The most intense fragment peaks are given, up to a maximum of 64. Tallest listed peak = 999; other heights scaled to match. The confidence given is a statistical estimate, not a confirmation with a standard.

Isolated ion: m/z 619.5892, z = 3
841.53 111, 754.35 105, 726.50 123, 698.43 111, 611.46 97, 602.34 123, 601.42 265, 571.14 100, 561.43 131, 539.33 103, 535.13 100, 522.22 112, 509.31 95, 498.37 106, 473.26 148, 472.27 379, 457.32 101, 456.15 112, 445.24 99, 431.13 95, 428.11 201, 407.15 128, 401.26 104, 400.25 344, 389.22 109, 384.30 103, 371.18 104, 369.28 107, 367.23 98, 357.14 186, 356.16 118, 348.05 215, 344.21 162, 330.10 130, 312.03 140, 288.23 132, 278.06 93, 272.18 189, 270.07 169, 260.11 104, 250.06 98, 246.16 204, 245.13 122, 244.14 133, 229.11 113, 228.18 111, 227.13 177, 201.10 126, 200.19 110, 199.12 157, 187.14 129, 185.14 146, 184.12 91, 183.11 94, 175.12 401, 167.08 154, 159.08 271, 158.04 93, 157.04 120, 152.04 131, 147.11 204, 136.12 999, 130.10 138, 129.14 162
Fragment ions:
- 175.12: y1
- 246.16: y2
- 260.11: b2
- 356.16: b3-H2O
- 357.14: b3-NH3 or y3-H2O
- 472.27: y4
- 473.26: y4 isotope
- 601.42: y5
- 602.34: y5 isotope
- 698.43: y6
Proposed peptides:
1. QMNLGFGDES[Phospho]PEPEAR | 0.99
Chemical formula: C74H114N21O31PS
Calculated mass: 1855.7448 Da
Mass error: +0.5 ppm
Backbone bonds with an ion: 6 of 15
Observed mass: 1855.746 Da
Order taken from the database: Q1-M2, N3-S10, P13-E14

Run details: Sample source (organism): Mus musculus. Data were collected on Orbitrap Fusion Lumos. Fragment m/z values are accurate only to about 0.5.